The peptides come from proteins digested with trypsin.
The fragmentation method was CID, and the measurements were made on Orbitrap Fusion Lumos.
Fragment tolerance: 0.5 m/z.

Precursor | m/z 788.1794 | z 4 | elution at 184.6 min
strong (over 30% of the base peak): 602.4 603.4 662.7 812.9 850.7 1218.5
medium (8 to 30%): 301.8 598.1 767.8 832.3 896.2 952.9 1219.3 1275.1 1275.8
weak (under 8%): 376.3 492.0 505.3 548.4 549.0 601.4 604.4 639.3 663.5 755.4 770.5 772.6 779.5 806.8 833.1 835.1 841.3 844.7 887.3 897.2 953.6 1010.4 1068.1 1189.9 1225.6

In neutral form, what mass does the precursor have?
It is 3148.688 Da, since (m/z − 1.00728) × 4 gives that value.

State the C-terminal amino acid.
Lysine, written K.

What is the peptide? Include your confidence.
{"[TMT6plex]-TTTPRPVIVEPLEQLDDEDGLPEK[TMT6plex]": "secure"}

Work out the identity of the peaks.
301.8 -> y3 2+ | 376.3 -> y1 | 492.0 -> b7 2+ | 548.4 -> b8 2+ | 598.1 -> b9 2+ | 602.4 -> y3 | 603.4 -> y3 isotope | 662.7 -> b10 2+ | 755.4 -> y5-NH3 | 767.8 -> b12 2+ | 772.6 -> y5 | 832.3 -> b13 2+ | 896.2 -> b14 2+ | 952.9 -> b15 2+ | 1010.4 -> b16 2+ | 1189.9 -> b19 2+ | 1218.5 -> b20 2+ | 1275.1 -> b21 2+

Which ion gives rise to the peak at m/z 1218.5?
You are looking at b20 2+ at m/z 1218.5, which corresponds to the first 20 residues (TTTPRPVIVEPLEQLDDEDG), charge 2+.